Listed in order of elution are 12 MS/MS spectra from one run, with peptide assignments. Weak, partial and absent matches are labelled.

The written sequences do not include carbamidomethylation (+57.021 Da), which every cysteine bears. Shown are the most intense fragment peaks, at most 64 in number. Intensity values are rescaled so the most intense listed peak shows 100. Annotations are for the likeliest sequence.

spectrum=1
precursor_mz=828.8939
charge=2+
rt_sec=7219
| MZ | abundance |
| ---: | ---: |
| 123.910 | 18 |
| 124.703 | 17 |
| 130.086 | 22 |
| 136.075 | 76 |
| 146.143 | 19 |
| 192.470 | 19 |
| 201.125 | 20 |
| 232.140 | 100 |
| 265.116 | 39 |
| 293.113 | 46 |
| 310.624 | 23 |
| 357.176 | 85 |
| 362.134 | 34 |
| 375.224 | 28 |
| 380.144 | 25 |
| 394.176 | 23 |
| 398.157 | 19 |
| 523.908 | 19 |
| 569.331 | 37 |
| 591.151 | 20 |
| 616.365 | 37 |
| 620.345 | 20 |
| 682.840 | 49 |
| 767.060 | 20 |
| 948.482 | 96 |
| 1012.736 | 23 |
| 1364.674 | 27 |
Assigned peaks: 394.176 y3, 948.482 y8, 1364.674 y12, 682.840 y12²⁺, 293.113 b2, 380.144 b3, 130.086 y1-NH3, 362.134 b3-H2O, 265.116 a2, 201.125 SL internal, 136.075 imm Y
ID: YESLTDPSKLESCK (highly likely)
Formula: C70H113N17O27S | Explained intensity: 48% | Backbone bonds with an ion: 4 of 13

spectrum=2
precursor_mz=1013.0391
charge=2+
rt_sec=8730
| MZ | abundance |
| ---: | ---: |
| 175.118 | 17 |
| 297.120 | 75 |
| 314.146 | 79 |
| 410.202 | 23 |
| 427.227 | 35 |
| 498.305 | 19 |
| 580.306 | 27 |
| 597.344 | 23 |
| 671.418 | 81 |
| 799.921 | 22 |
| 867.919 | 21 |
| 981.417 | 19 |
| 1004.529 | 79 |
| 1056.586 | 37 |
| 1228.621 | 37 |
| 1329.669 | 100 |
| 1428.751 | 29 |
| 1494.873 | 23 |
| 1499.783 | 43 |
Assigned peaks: 175.118 y1, 671.418 y6, 1056.586 y10, 1228.621 y12, 1329.669 y13, 1428.751 y14, 1499.783 y15, 799.921 y16²⁺, 314.146 b3, 427.227 b4, 597.344 b6, 297.120 b3-NH3, 410.202 b4-NH3, 580.306 b6-NH3, 1004.529 precursor-NH3²⁺
ID: QGQIVAVTGDGVNDSPALKR (highly likely)
Formula: C85H145N27O30 | Explained intensity: 90% | Backbone bonds with an ion: 9 of 19

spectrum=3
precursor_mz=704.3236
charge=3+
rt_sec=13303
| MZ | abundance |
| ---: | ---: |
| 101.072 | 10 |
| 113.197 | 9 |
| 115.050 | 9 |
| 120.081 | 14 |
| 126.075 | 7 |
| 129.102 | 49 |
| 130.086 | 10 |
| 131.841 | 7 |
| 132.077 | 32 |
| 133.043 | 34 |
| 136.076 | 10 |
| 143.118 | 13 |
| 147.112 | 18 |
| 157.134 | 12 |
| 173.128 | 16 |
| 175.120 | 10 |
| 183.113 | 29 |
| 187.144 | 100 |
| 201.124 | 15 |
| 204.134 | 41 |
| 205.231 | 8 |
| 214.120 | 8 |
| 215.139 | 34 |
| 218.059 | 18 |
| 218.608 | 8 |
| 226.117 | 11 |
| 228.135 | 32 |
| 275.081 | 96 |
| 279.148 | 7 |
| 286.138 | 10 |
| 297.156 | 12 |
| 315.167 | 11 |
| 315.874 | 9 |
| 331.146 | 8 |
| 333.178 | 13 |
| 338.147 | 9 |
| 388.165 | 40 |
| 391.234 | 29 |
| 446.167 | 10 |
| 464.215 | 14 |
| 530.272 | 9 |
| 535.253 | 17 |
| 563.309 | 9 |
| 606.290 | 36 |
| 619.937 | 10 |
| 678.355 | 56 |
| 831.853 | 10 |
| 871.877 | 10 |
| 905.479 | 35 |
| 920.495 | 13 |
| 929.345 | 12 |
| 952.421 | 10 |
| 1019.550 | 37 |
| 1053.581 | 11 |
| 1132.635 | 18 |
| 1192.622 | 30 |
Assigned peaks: 147.112 y1, 204.134 y2, 333.178 y3, 464.215 y4, 535.253 y5, 606.290 y6, 952.421 y9, 228.135 b3, 388.165 b4, 129.102 y1-H2O, 130.086 y1-NH3, 315.167 y3-H2O, 101.072 a2, 286.138 GID internal, 446.167 CGID internal, 133.043 imm C(cam)
ID: GAVCGIDLGTTNSCVAAMEGK (highly likely)
Formula: C84H143N25O32S3 | Explained intensity: 31% | Backbone bonds with an ion: 9 of 20

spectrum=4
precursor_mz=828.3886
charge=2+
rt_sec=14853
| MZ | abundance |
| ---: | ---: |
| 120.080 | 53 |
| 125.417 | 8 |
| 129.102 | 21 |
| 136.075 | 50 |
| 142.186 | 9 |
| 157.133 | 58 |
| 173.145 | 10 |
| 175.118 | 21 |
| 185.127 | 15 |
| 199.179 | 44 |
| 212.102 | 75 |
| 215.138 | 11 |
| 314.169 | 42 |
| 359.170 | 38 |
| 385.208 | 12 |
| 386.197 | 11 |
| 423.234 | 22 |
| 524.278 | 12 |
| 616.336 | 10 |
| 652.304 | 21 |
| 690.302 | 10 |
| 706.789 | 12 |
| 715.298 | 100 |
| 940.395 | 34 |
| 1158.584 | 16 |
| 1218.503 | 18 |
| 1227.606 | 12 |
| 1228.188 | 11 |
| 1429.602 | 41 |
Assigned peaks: 175.118 y1, 423.234 y3, 652.304 y6, 940.395 y8, 1218.503 y10, 1429.602 y12, 715.298 y12²⁺, 706.789 y12-NH3²⁺, 199.179 a2, 212.102 PN internal, 359.170 PNF internal, 120.080 imm F
ID: IIPNFMCQGGDFTR (highly likely)
Formula: C72H110N20O21S2 | Explained intensity: 60% | Backbone bonds with an ion: 6 of 13

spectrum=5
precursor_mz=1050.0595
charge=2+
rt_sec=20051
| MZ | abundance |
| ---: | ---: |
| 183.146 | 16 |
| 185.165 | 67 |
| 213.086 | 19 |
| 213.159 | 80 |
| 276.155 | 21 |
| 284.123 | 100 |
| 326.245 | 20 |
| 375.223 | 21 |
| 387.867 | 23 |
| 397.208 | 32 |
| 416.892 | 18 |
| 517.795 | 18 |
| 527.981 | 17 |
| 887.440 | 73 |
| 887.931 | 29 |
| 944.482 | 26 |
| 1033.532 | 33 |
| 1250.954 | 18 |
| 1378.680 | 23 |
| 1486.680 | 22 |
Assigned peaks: 276.155 y2, 375.223 y3, 1033.532 y9, 887.440 y16²⁺, 213.159 b2, 326.245 b3, 185.165 a2, 284.123 PAD internal, 397.208 LPAD internal
ID: LVLPADLTNESLTDEIVEK (highly likely)
Formula: C92H155N21O34 | Explained intensity: 66% | Backbone bonds with an ion: 5 of 18

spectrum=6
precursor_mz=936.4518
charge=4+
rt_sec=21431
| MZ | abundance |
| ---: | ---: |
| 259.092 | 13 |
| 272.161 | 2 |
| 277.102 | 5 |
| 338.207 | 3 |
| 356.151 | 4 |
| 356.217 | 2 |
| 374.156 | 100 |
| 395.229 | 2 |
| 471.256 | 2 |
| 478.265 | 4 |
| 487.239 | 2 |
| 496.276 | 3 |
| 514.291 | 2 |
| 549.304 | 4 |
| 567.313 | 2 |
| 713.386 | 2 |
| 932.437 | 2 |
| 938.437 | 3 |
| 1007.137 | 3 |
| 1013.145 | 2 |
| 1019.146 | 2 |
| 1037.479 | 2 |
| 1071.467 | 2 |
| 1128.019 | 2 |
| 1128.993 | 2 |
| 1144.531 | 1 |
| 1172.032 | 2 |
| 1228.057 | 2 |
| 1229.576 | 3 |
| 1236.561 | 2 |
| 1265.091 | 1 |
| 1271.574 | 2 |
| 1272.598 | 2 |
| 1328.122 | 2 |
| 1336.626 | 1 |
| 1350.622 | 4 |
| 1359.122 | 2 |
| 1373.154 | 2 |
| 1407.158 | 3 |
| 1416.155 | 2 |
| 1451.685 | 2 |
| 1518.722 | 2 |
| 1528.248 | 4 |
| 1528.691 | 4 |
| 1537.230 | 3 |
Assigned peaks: 277.102 y2, 374.156 y3, 487.239 y4, 356.217 b3, 514.291 b5, 713.386 b7, 1265.091 b23²⁺, 1407.158 b26²⁺, 938.437 b26³⁺, 259.092 y2-H2O, 356.151 y3-H2O, 338.207 b3-H2O, 395.229 b4-H2O, 496.276 b5-H2O, 567.313 b6-H2O, 272.161 LGT internal
ID: EILGTAQSLGCTVEQQHPHDVIDGINDGSIAIPEE (about even)

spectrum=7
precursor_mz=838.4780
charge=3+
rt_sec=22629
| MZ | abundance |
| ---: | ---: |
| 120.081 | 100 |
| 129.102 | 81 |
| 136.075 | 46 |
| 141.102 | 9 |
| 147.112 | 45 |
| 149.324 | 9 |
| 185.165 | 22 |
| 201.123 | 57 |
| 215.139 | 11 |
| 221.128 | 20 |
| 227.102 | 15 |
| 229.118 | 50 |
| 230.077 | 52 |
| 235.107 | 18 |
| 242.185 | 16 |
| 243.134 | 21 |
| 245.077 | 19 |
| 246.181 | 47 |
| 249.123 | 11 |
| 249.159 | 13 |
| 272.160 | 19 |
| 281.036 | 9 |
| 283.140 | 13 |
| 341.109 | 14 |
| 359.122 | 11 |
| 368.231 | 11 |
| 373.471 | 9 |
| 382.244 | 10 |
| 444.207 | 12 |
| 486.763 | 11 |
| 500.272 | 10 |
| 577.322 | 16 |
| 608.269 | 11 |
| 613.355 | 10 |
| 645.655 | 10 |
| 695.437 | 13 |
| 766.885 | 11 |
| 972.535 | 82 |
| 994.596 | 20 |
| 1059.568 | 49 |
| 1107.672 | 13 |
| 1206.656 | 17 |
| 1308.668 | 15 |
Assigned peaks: 147.112 y1, 246.181 y2, 577.322 y5, 972.535 y9, 486.763 y9²⁺, 1059.568 y10, 229.118 b2, 500.272 b5, 613.355 b6, 994.596 b10, 1107.672 b11, 129.102 y1-H2O, 201.123 a2, 215.139 IT internal, 221.128 TF-CO internal, 235.107 FS internal, 242.185 LK internal, 249.123 TF internal, 272.160 TGI internal, 283.140 PAN internal, 382.244 KPGV internal, 120.081 imm F
ID: VETGILKPGVIVTFSPANITTEVK (highly likely)
Formula: C115H193N27O35 | Explained intensity: 67% | Backbone bonds with an ion: 10 of 23

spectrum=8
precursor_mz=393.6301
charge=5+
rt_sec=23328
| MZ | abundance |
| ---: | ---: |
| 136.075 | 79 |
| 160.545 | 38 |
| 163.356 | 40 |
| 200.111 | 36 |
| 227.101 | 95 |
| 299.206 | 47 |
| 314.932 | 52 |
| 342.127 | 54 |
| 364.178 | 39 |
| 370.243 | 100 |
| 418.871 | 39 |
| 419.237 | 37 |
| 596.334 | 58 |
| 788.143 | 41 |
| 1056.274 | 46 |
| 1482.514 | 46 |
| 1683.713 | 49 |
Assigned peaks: 419.237 y10³⁺, 299.206 b3, 370.243 b4, 596.334 b6, 342.127 PED internal, 136.075 imm Y
ID: KGLAPEIPEDLYHLIKK (highly likely)
Formula: C92H150N22O25 | Explained intensity: 42% | Backbone bonds with an ion: 4 of 16

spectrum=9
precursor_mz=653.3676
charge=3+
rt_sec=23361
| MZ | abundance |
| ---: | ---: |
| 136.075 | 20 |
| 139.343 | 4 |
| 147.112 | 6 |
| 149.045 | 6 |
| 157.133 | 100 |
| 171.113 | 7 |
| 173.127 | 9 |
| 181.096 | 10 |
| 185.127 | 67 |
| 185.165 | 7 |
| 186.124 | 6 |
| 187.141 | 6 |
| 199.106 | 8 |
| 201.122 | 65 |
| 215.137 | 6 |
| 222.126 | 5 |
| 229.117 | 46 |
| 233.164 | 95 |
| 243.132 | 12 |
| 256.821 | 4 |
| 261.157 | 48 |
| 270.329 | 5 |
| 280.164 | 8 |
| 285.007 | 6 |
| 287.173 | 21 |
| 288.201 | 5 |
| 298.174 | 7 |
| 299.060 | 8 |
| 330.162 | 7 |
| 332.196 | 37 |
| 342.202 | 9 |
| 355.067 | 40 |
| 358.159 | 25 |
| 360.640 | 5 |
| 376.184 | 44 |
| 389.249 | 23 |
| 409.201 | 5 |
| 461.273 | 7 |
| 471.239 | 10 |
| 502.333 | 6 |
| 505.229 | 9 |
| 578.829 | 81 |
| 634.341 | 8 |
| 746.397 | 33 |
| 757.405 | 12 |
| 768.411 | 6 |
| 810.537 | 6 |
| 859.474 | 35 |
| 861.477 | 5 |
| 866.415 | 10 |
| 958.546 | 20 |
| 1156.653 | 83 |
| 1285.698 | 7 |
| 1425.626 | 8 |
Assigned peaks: 147.112 y1, 261.157 y3, 389.249 y4, 502.333 y5, 746.397 y7, 859.474 y8, 958.546 y9, 1156.653 y11, 578.829 y11²⁺, 1285.698 y12, 757.405 y14²⁺, 185.127 b2, 332.196 b3, 186.124 y2-H2O, 634.341 y12-H2O²⁺, 157.133 a2, 171.113 PT-CO internal, 173.127 TV-CO internal, 181.096 PT-H2O internal, 199.106 PT internal, 201.122 TV internal, 215.137 LE-CO internal, 229.117 ID internal, 243.132 LE internal, 280.164 PTV-H2O internal, 298.174 PTV internal, 342.202 IDL internal, 358.159 DLE internal, 376.184 FID internal, 471.239 IDLE internal
ID: ALFIDLEPTVIDEIKGGK (almost certain)
Formula: C90H148N20O28 | Explained intensity: 74% | Backbone bonds with an ion: 12 of 17

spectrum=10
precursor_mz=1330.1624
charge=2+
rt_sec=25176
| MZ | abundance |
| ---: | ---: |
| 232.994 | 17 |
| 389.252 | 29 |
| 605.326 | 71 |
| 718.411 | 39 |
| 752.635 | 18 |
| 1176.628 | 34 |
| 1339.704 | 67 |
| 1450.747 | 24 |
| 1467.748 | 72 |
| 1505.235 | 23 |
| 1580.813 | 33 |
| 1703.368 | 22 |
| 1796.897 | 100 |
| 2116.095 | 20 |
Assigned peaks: 389.252 y3, 605.326 y5, 718.411 y6, 1176.628 y10, 1339.704 y11, 1467.748 y12, 1580.813 y13, 1796.897 y15, 1450.747 y12-NH3
ID: GVIDYESVSELQYLDMVLSETLR (highly likely)
Formula: C117H187N27O41S | Explained intensity: 82% | Backbone bonds with an ion: 8 of 22

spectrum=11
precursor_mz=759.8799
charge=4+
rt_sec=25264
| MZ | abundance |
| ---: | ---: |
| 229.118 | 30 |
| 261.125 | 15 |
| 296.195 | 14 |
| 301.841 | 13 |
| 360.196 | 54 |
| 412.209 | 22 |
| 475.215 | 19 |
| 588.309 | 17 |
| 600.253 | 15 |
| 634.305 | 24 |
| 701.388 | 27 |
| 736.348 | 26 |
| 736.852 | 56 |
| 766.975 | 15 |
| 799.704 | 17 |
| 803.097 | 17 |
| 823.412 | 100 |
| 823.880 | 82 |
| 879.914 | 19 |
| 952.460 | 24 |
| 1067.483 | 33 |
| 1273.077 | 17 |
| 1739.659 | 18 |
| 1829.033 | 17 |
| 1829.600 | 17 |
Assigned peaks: 360.196 y3, 823.412 y7, 412.209 y7²⁺, 952.460 y8, 1067.483 y9, 634.305 y11²⁺, 736.348 y13²⁺, 879.914 y16²⁺, 229.118 b2, 475.215 b4, 588.309 b5, 701.388 b6, 261.125 M(+15.99)L internal
ID: DLVM(+15.99)LLYETALLSSGFSLDEPQTHANR (highly likely)
Formula: C133H210N34O45S | Explained intensity: 58% | Backbone bonds with an ion: 11 of 26

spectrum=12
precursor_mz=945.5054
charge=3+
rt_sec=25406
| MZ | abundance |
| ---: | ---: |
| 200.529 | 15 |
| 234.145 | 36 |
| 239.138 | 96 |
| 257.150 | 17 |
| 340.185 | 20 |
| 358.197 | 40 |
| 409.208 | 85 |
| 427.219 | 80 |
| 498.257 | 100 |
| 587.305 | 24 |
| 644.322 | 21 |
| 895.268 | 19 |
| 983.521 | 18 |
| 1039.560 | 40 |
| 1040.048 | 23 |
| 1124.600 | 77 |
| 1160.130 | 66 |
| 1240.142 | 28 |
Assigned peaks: 234.145 y2, 1039.560 y18²⁺, 1124.600 y20²⁺, 1160.130 y21²⁺, 257.150 b2, 358.197 b3, 587.305 b6, 644.322 b7, 239.138 b2-H2O, 340.185 b3-H2O, 427.219 b4-H2O, 498.257 b5-H2O
ID: (+42.01)-TLTSAAGIISLLEEEDTQLKNFALSK (highly likely)
Formula: C125H208N30O44 | Explained intensity: 77% | Backbone bonds with an ion: 7 of 25

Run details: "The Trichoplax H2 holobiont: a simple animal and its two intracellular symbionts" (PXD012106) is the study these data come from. Organism of origin: Trichoplax sp. H2. Experimental condition: material: whole animals. Proteolysis was carried out with trypsin. Setup: Q Exactive, HCD.